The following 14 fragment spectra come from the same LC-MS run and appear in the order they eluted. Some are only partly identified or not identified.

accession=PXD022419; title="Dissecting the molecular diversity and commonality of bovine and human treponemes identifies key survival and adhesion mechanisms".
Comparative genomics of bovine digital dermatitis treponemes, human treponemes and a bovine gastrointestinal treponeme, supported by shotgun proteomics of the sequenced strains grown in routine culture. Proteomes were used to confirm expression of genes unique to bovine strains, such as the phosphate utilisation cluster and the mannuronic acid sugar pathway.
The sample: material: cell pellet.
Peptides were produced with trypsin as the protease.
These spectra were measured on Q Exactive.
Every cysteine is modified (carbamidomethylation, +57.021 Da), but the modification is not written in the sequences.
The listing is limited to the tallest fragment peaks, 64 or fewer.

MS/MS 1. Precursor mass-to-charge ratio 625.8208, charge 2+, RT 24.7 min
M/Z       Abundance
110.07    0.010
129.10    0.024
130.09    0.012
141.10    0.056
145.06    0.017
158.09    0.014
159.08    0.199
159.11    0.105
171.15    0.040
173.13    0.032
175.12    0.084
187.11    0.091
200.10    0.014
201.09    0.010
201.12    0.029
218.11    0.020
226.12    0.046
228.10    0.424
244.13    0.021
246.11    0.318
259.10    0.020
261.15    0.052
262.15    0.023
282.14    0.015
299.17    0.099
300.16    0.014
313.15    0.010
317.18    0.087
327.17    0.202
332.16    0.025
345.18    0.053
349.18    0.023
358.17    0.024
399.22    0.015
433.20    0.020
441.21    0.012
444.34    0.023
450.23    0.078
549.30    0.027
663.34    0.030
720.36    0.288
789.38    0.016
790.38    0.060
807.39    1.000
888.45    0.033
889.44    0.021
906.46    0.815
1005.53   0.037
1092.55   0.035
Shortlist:
1) TGSVVSGNVTSSR (99%)
PTMs: none | Formula: C49H87N17O21 | Cleavages seen: 11 of 12
Matched peaks:
ion	m/z
y8	807.39
y9	906.46
b3-H2O	228.10
b3	246.11
y7	720.36
b4-H2O	327.17
b2	159.08
internal SV-CO	159.11
internal SV	187.11
a4	317.18
y1	175.12
y4	450.23
b4	345.18
internal GSV-H2O	226.12
y10	1005.53
y9-H2O	888.45
internal VT-CO	173.13
y6	663.34
internal VT	201.12
y5	549.30
y3-NH3	332.16
internal VSGN	358.17
y2	262.15
y3	349.18
internal GSV	244.13
y9-NH3	889.44
internal SGN	259.10
a3	218.11
y4-NH3	433.20
internal GS	145.06
y8-H2O	789.38
y1-NH3	158.09

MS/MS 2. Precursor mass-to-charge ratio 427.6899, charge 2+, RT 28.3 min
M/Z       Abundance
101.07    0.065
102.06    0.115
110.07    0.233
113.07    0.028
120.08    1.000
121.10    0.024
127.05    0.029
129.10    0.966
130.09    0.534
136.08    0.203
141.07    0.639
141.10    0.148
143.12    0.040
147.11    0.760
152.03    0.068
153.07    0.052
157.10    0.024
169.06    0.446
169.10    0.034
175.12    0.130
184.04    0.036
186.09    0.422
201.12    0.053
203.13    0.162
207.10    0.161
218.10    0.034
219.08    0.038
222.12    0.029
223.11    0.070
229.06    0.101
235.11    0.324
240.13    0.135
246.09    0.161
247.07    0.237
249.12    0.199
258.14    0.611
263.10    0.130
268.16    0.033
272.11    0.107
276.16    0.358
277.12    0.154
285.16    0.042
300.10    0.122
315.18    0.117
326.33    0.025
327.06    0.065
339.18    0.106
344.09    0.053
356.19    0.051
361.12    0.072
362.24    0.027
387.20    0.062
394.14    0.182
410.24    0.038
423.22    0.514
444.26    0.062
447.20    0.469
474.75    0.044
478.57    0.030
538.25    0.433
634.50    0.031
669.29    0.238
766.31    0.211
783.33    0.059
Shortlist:
1) ANMDFEK (99%)
PTMs: none | Formula: C36H55N9O13S | Cleavages seen: 6 of 6
Matched peaks:
ion	m/z
Imm-F	120.08
y1-H2O	129.10
y1	147.11
y2-H2O	258.14
y1-NH3	130.09
y3	423.22
b2-NH3	169.06
y4	538.25
b2	186.09
y2	276.16
internal DF-CO	235.11
y5	669.29
internal MD	247.07
y6-NH3	766.31
internal FE-CO	249.12
internal MDF	394.14
internal NM	246.09
internal FE	277.12
internal DF	263.10
b3-NH3	300.10
Imm-E	102.06
internal NMD	361.12
y6	783.33
internal MD-CO	219.08
internal NM-CO	218.10

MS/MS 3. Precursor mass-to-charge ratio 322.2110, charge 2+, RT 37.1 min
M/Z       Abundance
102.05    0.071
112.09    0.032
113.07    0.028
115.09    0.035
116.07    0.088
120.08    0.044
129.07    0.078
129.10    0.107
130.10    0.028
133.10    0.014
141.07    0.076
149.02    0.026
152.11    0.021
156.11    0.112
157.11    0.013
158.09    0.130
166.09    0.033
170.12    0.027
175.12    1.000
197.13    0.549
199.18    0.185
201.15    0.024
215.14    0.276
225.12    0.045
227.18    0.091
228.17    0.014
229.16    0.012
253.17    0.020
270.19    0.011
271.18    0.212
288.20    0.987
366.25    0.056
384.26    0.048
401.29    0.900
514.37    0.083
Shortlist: no reliable match

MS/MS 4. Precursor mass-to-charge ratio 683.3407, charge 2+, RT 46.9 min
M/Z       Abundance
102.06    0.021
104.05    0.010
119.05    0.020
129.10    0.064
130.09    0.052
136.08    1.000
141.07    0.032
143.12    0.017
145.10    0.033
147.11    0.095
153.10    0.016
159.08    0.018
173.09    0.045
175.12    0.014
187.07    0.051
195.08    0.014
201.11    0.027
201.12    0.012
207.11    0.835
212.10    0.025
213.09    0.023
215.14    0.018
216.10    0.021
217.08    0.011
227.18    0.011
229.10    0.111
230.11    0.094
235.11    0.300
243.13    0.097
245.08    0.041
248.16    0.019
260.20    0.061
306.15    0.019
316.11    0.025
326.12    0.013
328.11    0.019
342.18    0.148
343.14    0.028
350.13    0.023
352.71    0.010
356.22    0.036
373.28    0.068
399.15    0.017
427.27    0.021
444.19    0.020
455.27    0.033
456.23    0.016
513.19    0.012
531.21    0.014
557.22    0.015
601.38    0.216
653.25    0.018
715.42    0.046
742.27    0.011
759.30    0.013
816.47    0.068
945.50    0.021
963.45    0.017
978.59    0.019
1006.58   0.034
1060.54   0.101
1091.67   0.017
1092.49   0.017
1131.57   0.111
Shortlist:
1) AYADETNPMLLK (99%)
PTMs: none | Formula: C60H96N14O20S | Cleavages seen: 9 of 11
Matched peaks:
ion	m/z
Imm-Y	136.08
a2	207.11
b2	235.11
y5	601.38
internal PML	342.18
internal PM	229.10
y10	1131.57
y9	1060.54
y1	147.11
y7	816.47
y3	373.28
y1-H2O	129.10
y2	260.20
y1-NH3	130.09
internal AD	187.07
y6	715.42
internal DE	245.08
internal PMLL	455.27
internal NPM	343.14
internal PM-CO	201.11
internal ADE	316.11
internal NP	212.10
internal YAD	350.13
internal TN	216.10
y8	945.50
Imm-E	102.06
internal TNPM	444.19
b3	306.15
internal AD-CO	159.08
internal NPML	456.23
internal DE-CO	217.08
internal LL	227.18
Imm-M	104.05

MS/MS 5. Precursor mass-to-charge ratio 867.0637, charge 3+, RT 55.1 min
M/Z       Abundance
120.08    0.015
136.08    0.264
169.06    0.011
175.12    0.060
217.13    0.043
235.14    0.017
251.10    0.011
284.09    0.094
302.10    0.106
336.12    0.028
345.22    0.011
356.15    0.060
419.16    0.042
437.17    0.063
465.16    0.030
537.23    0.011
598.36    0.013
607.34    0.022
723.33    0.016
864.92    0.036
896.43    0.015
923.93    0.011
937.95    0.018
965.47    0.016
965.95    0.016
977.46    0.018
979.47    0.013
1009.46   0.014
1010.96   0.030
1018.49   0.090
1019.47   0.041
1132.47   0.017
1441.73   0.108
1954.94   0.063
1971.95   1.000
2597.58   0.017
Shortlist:
1) EGDYVPFGNDNDRTDELAVM[+15.9949]VAR (90%)
PTMs: oxidation on M20 | Formula: C109H167N31O41S | Cleavages seen: 6 of 22
Matched peaks:
ion	m/z
y18-CH4SO	1971.95
Imm-Y	136.08
b3	302.10
b3-H2O	284.09
y18^2+	1018.49
a4	437.17
y1	175.12
b4	465.16
internal GDY	336.12
Imm-F	120.08
y16^2+	896.43
b2-H2O	169.06
y3	345.22

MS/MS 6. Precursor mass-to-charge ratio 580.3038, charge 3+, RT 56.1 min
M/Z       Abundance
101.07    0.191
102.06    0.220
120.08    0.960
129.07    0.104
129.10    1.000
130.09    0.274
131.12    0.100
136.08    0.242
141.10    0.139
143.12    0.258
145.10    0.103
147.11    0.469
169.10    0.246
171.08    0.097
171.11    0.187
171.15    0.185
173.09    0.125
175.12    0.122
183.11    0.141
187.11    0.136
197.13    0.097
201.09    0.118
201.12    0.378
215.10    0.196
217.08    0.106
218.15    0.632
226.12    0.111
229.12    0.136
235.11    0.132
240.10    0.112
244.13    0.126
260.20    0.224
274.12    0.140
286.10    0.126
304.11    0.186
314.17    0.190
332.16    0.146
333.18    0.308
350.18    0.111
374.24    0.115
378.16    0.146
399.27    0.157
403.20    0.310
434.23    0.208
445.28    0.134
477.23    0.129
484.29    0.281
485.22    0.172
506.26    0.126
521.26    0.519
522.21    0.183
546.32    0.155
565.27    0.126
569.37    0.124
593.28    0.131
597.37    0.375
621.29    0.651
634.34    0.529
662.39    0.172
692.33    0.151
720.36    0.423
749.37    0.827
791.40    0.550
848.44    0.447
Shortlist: unidentified
Part of the spectrum fits: DKYDVVAVVDLSTDAK (3+), giving y1 147.11, y2 218.15, b2 244.13, y3 333.18, y4 434.23, y5 521.26, b5 621.29, y6 634.34, b6 720.36, y7 749.37, b7 791.40, y8 848.44

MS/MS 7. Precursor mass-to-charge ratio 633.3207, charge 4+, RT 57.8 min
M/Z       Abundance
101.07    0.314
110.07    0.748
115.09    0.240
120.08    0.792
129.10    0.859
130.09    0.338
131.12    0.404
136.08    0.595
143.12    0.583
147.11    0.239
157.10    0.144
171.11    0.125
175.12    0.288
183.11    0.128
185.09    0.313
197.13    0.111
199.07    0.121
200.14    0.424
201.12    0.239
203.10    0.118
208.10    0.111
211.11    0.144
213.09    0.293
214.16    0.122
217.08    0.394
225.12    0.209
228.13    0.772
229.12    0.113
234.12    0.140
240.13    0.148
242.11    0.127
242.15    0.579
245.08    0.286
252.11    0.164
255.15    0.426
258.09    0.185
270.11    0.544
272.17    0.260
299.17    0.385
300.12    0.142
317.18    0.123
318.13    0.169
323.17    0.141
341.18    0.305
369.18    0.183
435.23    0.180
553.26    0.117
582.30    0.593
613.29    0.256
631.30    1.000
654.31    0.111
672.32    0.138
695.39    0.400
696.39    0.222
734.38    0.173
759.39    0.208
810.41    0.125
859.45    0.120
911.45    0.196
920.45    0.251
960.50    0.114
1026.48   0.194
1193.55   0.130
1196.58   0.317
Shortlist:
1) TTDITGTIQLPDGVEMVKPGDNTK (90%)
PTMs: none | Formula: C107H180N28O40S | Cleavages seen: 6 of 23
Matched peaks:
ion	m/z
y6	631.30
y1-H2O	129.10
y1-NH3	130.09
Imm-Q	101.07
b2-H2O	185.09
y6-H2O	613.29
y1	147.11
y7	759.39
b3	318.13
b3-H2O	300.12
b7-H2O	672.32
y23^3+	810.41
b2	203.10

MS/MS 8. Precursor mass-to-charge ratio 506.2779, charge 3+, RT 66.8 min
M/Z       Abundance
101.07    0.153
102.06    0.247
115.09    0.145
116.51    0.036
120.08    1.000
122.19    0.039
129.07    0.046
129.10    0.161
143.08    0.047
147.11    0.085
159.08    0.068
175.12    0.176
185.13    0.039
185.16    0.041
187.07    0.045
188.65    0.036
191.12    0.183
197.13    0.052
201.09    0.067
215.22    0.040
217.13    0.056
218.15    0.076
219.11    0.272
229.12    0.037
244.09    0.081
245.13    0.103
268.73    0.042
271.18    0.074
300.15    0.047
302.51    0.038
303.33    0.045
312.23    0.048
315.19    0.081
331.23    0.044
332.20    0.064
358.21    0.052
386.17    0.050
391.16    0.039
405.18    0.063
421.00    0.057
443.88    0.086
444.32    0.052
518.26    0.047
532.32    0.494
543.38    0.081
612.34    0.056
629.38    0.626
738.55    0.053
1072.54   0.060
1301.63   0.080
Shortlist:
1) FALIDAEQPPFIR (99%)
PTMs: none | Formula: C72H109N17O19 | Cleavages seen: 6 of 12
Matched peaks:
ion	m/z
Imm-F	120.08
y5	629.38
y4	532.32
b2	219.11
Imm-E	102.06
a2	191.12
y1	175.12
Imm-Q	101.07
internal PF	245.13
y5^2+	315.19
y2-NH3	271.18
internal DA-CO	159.08
internal AE	201.09
b3	332.20
y9	1072.54
y5-NH3	612.34
internal PF-CO	217.13
internal PFI	358.21
internal IDA	300.15
internal DA	187.07
internal AL	185.13
internal ID	229.12

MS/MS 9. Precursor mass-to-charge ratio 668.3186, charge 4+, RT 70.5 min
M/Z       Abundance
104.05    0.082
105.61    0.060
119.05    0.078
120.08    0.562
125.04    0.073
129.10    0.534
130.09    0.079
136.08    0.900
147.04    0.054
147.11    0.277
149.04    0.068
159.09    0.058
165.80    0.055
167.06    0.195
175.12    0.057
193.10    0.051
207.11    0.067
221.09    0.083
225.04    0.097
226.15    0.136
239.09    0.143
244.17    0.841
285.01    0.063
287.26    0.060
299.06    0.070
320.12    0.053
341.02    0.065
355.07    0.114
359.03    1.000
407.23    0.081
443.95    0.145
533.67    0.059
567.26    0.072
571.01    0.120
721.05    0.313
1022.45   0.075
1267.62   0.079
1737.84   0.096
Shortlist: no reliable match

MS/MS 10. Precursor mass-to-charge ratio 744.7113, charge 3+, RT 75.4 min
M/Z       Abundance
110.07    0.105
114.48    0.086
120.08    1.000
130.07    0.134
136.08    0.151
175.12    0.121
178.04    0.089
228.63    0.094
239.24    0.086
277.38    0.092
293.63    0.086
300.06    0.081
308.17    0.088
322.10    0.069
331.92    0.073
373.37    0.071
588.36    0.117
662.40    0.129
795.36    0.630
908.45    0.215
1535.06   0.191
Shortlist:
1) IGHIIQDWDVFIAEGDFTR (90%)
PTMs: none | Formula: C103H150N26O30 | Cleavages seen: 5 of 18
Matched peaks:
ion	m/z
Imm-F	120.08
y7	795.36
y8	908.45
b6	662.40
y1	175.12
Imm-H	110.07
b3	308.17

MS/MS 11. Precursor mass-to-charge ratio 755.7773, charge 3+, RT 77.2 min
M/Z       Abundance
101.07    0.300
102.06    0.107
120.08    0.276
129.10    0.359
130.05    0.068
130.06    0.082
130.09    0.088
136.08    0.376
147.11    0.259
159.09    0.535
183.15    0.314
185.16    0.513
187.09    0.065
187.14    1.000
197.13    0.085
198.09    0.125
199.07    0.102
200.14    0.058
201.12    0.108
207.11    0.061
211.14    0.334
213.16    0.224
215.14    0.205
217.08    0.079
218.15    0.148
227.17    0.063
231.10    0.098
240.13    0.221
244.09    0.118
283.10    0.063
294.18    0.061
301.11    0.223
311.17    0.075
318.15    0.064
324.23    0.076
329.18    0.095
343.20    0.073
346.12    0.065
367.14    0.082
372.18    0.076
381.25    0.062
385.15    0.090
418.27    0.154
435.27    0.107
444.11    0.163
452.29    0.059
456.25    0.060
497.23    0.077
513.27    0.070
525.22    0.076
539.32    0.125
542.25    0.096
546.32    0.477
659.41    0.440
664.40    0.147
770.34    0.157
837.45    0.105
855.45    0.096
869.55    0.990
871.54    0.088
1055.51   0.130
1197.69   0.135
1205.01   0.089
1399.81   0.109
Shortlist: not identified
Part of the spectrum fits: TIQDGQIVIVGTGLPLIGASLAK (3+), giving y1 147.11, b2 215.14, y2 218.15, b3 343.20, y4 418.27, y6 546.32, y7 659.41, b8 855.45, y9 869.55

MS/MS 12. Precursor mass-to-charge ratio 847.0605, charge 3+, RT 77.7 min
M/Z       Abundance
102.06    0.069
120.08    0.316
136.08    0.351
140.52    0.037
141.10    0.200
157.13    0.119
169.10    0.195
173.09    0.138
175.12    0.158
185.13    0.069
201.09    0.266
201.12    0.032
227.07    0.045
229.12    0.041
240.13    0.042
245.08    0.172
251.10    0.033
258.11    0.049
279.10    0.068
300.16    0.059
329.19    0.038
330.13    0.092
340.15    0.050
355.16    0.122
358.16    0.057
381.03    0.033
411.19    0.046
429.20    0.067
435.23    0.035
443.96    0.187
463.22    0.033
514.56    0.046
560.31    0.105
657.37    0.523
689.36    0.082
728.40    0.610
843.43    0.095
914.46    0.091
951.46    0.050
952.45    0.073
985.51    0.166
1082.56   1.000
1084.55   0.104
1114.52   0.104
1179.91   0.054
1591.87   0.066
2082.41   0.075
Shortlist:
1) EDLAIALDYYEEYFDEAGKER (90%)
PTMs: none | Formula: C114H163N25O41 | Cleavages seen: 8 of 20
Matched peaks:
ion	m/z
Imm-Y	136.08
Imm-F	120.08
b2	245.08
y1	175.12
y5	560.31
y9	1114.52
y6	689.36
a1	102.06
b4	429.20
internal DLA	300.16
b3	358.16
y8	951.46
b3-H2O	340.15
internal EAG	258.11
b4-H2O	411.19
b2-H2O	227.07
internal ALDY	463.22

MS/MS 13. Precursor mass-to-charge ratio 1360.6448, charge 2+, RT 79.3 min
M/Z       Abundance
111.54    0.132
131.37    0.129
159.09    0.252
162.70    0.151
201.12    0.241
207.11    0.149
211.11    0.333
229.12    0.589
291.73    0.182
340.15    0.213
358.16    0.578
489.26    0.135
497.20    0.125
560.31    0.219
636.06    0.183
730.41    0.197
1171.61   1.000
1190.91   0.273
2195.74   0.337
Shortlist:
1) EVEVWSFDDIDVDPACIGLAGSPTK (90%)
PTMs: only the fixed ones | Formula: C120H182N28O42S | Cleavages seen: 6 of 24
Matched peaks:
ion	m/z
y12	1171.61
b2	229.12
b3	358.16
b2-H2O	211.11
Imm-W	159.09
a2	201.12
y6	560.31
b3-H2O	340.15
y8	730.41
y5	489.26

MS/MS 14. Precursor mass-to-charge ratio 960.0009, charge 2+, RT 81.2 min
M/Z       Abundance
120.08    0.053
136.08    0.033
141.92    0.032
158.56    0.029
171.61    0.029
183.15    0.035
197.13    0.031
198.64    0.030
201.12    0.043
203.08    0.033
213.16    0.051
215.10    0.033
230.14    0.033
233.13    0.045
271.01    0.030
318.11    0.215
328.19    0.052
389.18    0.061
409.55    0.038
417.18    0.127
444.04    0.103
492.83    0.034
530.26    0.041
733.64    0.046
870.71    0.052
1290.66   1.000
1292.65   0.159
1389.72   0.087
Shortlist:
1) AMDVLVPYLGEIIGGSER (90%)
PTMs: none | Formula: C85H139N21O27S | Cleavages seen: 5 of 17
Matched peaks:
ion	m/z
y12	1290.66
b3	318.11
b4	417.18
y13	1389.72
a4	389.18
internal DVL	328.19
internal VL	213.16
b5	530.26
b2	203.08
Imm-Y	136.08
internal DV	215.10
internal VP	197.13